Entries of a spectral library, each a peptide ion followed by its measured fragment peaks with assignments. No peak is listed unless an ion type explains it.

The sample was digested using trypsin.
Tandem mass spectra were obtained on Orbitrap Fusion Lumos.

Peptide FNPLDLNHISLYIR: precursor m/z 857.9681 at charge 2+
<pre>
- 175.119; 0.16 [y1]
- 183.149; 0.16 [PL-CO internal]
- 201.123; 0.12 [IS internal]
- 211.144; 0.05 [PL internal]
- 229.119; 0.05 [LD internal]
- 245.091; 0.05 [b2-NH3]
- 262.118; 0.27 [b2]
- 271.176; 0.04 [y2-NH3]
- 326.171; 0.42 [PLD internal]
- 365.193; 0.06 [LNH internal]
- 451.267; 0.17 [y3]
- 480.221; 0.05 [DLNH internal]
- 564.350; 0.06 [y4]
- 651.382; 0.55 [y5]
- 678.884; 0.04 [y11²⁺]
- 690.357; 0.12 [PLDLNH internal]
- 718.898; 0.10 [y12-NH3²⁺]
- 764.465; 0.47 [y6]
- 901.524; 0.53 [y7]
- 951.472; 0.05 [b8]
- 998.534; 0.06 [y8-NH3]
- 1015.569; 0.64 [y8]
- 1128.650; 0.54 [y9]
- 1226.654; 0.13 [y10-NH3]
- 1243.686; 0.98 [y10]
- 1356.767; 0.25 [y11]
- 1453.821; 1.00 [y12]
</pre>
Certainty: high

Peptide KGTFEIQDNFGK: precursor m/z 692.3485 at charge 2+
<pre>
- 129.102; 0.47 [y1-H2O]
- 130.086; 0.10 [y1-NH3]
- 147.112; 0.16 [y1]
- 169.097; 0.06 [b2-NH3]
- 186.123; 0.21 [b2]
- 204.134; 0.40 [y2]
- 221.128; 0.06 [TF-CO internal]
- 230.077; 0.04 [DN internal]
- 242.150; 0.04 [IQ internal]
- 244.092; 0.05 [QD internal]
- 249.123; 0.07 [TF internal]
- 277.118; 0.11 [FE internal]
- 287.171; 0.06 [b3]
- 351.203; 0.24 [y3]
- 357.175; 0.04 [IQD internal]
- 358.135; 0.05 [QDN internal]
- 378.163; 0.07 [TFE internal]
- 435.189; 0.08 [GTFE internal]
- 448.217; 0.06 [y4-NH3]
- 465.245; 0.25 [y4]
- 535.283; 0.04 [a5]
- 545.268; 0.06 [b5-H2O]
- 546.259; 0.05 [b5-NH3]
- 563.277; 0.21 [b5]
- 580.271; 0.23 [y5]
- 648.367; 0.11 [a6]
- 658.349; 0.07 [b6-H2O]
- 676.363; 0.20 [b6]
- 690.320; 0.05 [y6-H2O]
- 708.329; 0.19 [y6]
- 804.414; 0.14 [b7]
- 821.413; 0.28 [y7]
- 902.431; 0.07 [b8-NH3]
- 919.452; 0.27 [b8]
- 932.438; 0.05 [y8-H2O]
- 950.458; 0.27 [y8]
- 1016.469; 0.11 [b9-NH3]
- 1033.490; 0.21 [b9]
- 1097.519; 0.15 [y9]
- 1152.571; 0.04 [a10]
- 1180.556; 0.08 [b10]
- 1198.566; 0.11 [y10]
- 1237.587; 0.04 [b11]
- 1238.575; 0.09 [y11-NH3]
- 1255.591; 0.30 [y11]
- 1383.678; 0.70 [prec]
- 1384.681; 1.00 [prec isotope]
</pre>
Certainty: high